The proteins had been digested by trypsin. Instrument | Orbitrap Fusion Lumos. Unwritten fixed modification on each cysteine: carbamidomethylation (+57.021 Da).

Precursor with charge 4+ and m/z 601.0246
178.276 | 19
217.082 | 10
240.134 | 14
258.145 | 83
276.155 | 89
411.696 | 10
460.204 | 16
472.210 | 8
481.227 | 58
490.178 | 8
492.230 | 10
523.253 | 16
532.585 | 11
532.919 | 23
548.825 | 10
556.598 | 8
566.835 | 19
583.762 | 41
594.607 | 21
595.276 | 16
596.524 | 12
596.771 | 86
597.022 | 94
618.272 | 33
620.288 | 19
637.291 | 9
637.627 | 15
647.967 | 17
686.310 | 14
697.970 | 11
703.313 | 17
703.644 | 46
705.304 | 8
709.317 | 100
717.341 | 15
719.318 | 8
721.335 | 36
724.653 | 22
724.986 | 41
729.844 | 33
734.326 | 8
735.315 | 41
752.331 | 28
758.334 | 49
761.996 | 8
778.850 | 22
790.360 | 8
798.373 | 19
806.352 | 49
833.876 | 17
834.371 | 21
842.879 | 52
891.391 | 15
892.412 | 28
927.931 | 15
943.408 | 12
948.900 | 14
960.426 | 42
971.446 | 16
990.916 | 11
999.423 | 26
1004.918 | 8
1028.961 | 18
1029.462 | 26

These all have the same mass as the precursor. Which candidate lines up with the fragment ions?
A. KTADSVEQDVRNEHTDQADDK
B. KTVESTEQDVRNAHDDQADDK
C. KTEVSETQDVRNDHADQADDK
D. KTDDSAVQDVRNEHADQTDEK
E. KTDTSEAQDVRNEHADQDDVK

D, KTDDSAVQDVRNEHADQTDEK. Matched b and y ions: 3 for A, 3 for B, 3 for C, 31 for D and 8 for E.

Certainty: high
Explained peaks: {"y2": 276.155, "y4": 492.230, "y5": 620.288, "y6": 735.315, "y7": 806.352, "y8": 943.408, "y8^2": 472.210, "y12^2": 721.335, "y12^3": 481.227, "y13^2": 778.850, "y14^2": 842.879, "y15^2": 892.412, "y15^3": 595.276, "y16^2": 927.931, "y17^2": 971.446, "y17^3": 647.967, "y18^2": 1028.961, "y18^3": 686.310, "y19^3": 724.653, "y20^3": 758.334, "b4": 460.204, "b6": 618.272, "b7": 717.341, "b9": 960.426, "b13^2": 729.844, "b14^2": 798.373, "b14^3": 532.585, "b16^3": 594.607, "b17^3": 637.291, "b19^3": 709.317, "b20^3": 752.331, "y2-H2O": 258.145, "y14-H2O^2": 833.876, "y14-NH3^2": 834.371, "precursor-H2O^4": 596.524, "precursor-NH3^4": 596.771, "int. TD": 217.082, "precursor-NH3^4 13C": 597.022, "b17^3 13C": 637.627, "y19^3 13C": 724.986, "y18^2 13C": 1029.462}